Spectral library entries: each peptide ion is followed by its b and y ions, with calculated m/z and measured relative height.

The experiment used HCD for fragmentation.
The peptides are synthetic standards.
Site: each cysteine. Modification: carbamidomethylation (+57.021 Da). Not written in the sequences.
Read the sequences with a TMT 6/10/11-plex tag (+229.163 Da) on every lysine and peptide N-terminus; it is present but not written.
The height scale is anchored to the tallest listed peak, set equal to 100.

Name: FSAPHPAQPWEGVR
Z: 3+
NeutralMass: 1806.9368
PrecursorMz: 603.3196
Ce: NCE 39
peak_list:
- [175.119, 26, "y1"]
- [331.209, 14, "y3"]
- [372.195, 4, "y6²⁺"]
- [377.239, 6, "b1"]
- [385.213, 23, "b5²⁺"]
- [433.740, 4, "b6²⁺"]
- [460.251, 4, "y4"]
- [464.271, 17, "b2"]
- [469.258, 7, "b7²⁺"]
- [533.288, 7, "b8²⁺"]
- [535.308, 100, "b3"]
- [632.361, 18, "b4"]
- [646.331, 10, "y5"]
- [743.383, 63, "y6"]
- [769.419, 27, "b5"]
- [871.442, 11, "y7"]
- [942.479, 17, "y8"]
- [1039.532, 37, "y9"]
- [1176.591, 2, "y10"]

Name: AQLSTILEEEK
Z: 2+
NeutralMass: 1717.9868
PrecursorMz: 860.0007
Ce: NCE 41
peak_list:
- [301.207, 73, "b1"]
- [376.276, 42, "y1"]
- [429.266, 100, "b2"]
- [505.318, 24, "y2"]
- [542.350, 34, "b3"]
- [629.382, 40, "b4"]
- [634.361, 19, "y3"]
- [730.430, 46, "b5"]
- [763.404, 16, "y4"]
- [843.514, 21, "b6"]
- [876.488, 16, "y5"]
- [956.598, 11, "b7"]
- [989.572, 6, "y6"]
- [1085.640, 7, "b8"]
- [1090.619, 4, "y7"]
- [1177.651, 6, "y8"]
- [1214.683, 4, "b9"]
- [1290.735, 2, "y9"]
- [1343.726, 1, "b10"]

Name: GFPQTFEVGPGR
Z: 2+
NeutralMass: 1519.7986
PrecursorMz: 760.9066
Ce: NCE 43
peak_list:
- [175.119, 30, "y1"]
- [232.140, 3, "y2"]
- [287.192, 100, "b1"]
- [329.193, 16, "y3"]
- [386.215, 29, "y4"]
- [434.260, 70, "b2"]
- [485.283, 43, "y5"]
- [531.313, 3, "b3"]
- [614.326, 8, "y6"]
- [659.371, 24, "b4"]
- [760.419, 18, "b5"]
- [761.394, 17, "y7"]
- [862.442, 11, "y8"]
- [907.488, 6, "b6"]
- [990.500, 4, "y9"]
- [1036.530, 11, "b7"]
- [1087.553, 19, "y10"]
- [1234.621, 2, "y11"]

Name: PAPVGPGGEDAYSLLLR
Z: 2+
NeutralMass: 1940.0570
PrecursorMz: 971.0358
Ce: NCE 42
peak_list:
- [175.119, 48, "y1"]
- [288.203, 7, "y2"]
- [327.223, 11, "b1"]
- [398.260, 100, "b2"]
- [401.287, 7, "y3"]
- [495.313, 10, "b3"]
- [514.371, 6, "y4"]
- [594.381, 34, "b4"]
- [601.403, 6, "y5"]
- [651.403, 23, "b5"]
- [764.466, 6, "y6"]
- [805.477, 5, "b7"]
- [835.504, 57, "y7"]
- [862.498, 1, "b8"]
- [950.531, 10, "y8"]
- [991.541, 2, "b9"]
- [1079.573, 2, "y9"]
- [1106.568, 8, "b10"]
- [1136.595, 3, "y10"]
- [1177.605, 7, "b11"]
- [1193.616, 4, "y11"]
- [1290.669, 7, "y12"]
- [1340.668, 1, "b12"]
- [1347.690, 10, "y13"]
- [1446.759, 2, "y14"]
- [1543.812, 10, "y15"]
- [1614.849, 2, "y16"]

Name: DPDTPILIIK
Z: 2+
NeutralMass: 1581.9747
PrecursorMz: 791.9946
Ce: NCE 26
peak_list:
- [345.197, 98, "b1"]
- [376.276, 39, "y1"]
- [442.250, 2, "b2"]
- [489.360, 27, "y2"]
- [557.277, 100, "b3"]
- [602.444, 19, "y3"]
- [619.900, 6, "y9²⁺"]
- [658.325, 30, "b4"]
- [715.528, 15, "y4"]
- [828.612, 2, "y5"]
- [868.461, 12, "b6"]
- [925.665, 40, "y6"]
- [981.545, 17, "b7"]
- [1026.712, 75, "y7"]
- [1094.630, 22, "b8"]
- [1141.739, 2, "y8"]
- [1207.714, 17, "b9"]
- [1238.792, 72, "y9"]

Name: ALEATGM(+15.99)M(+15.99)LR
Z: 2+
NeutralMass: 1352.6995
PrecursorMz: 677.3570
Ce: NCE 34
peak_list:
- [175.119, 80, "y1"]
- [288.203, 40, "y2"]
- [301.207, 100, "b1"]
- [414.291, 60, "b2"]
- [543.334, 60, "b3"]
- [614.371, 60, "b4"]
- [772.440, 20, "b6"]

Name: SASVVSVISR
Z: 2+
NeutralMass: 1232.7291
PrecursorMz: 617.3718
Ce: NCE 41
peak_list:
- [175.119, 100, "y1"]
- [262.151, 7, "y2"]
- [317.202, 31, "b1"]
- [375.235, 7, "y3"]
- [388.239, 15, "b2"]
- [474.303, 6, "y4"]
- [475.271, 26, "b3"]
- [561.336, 11, "y5"]
- [574.340, 56, "b4"]
- [673.408, 32, "b5"]
- [760.440, 61, "b6"]
- [846.504, 17, "y8"]
- [859.509, 13, "b7"]
- [917.541, 17, "y9"]

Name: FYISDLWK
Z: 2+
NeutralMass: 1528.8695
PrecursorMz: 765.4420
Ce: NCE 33
peak_list:
- [376.276, 56, "y1"]
- [377.239, 65, "b1"]
- [540.302, 63, "b2"]
- [562.355, 43, "y2"]
- [653.386, 40, "b3"]
- [675.439, 80, "y3"]
- [740.418, 17, "b4"]
- [790.466, 17, "y4"]
- [855.445, 100, "b5"]
- [877.498, 56, "y5"]
- [968.529, 39, "b6"]
- [990.582, 32, "y6"]
- [1153.646, 43, "y7"]
- [1154.608, 21, "b7"]

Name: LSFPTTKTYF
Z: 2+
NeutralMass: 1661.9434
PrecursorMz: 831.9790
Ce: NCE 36
peak_list:
- [343.254, 89, "b1"]
- [430.286, 100, "b2"]
- [577.355, 78, "b3"]
- [617.384, 33, "b7²⁺"]
- [667.908, 42, "b8²⁺"]
- [749.440, 22, "b9²⁺"]
- [775.455, 17, "b5"]
- [787.455, 19, "y4"]
- [876.503, 8, "b6"]
- [888.503, 17, "y5"]
- [989.551, 14, "y6"]
- [1086.603, 100, "y7"]
- [1233.672, 22, "y8"]
- [1320.704, 36, "y9"]

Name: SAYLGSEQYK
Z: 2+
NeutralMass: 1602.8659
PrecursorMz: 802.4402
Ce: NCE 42
peak_list:
- [317.202, 73, "b1"]
- [376.276, 58, "y1"]
- [388.239, 100, "b2"]
- [539.339, 33, "y2"]
- [551.303, 83, "b3"]
- [664.387, 26, "b4"]
- [667.398, 16, "y3"]
- [721.408, 16, "b5"]
- [796.440, 7, "y4"]
- [808.440, 11, "b6"]
- [883.472, 7, "y5"]
- [937.483, 12, "b7"]
- [940.494, 20, "y6"]
- [1053.578, 8, "y7"]
- [1065.541, 9, "b8"]
- [1216.641, 5, "y8"]
- [1228.605, 2, "b9"]
- [1287.678, 3, "y9"]

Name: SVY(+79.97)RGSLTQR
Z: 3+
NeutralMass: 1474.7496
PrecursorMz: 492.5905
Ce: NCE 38
peak_list:
- [175.119, 100, "y1"]
- [303.178, 11, "y2"]
- [317.202, 10, "b1"]
- [404.225, 47, "y3"]
- [408.204, 21, "b4²⁺"]
- [416.271, 49, "b2"]
- [436.715, 10, "b5²⁺"]
- [480.231, 21, "b6²⁺"]
- [517.309, 28, "y4"]
- [530.750, 7, "y8²⁺"]
- [536.773, 20, "b7²⁺"]
- [580.285, 9, "y9²⁺"]
- [587.297, 13, "b8²⁺"]
- [604.341, 21, "y5"]
- [651.326, 30, "b9²⁺"]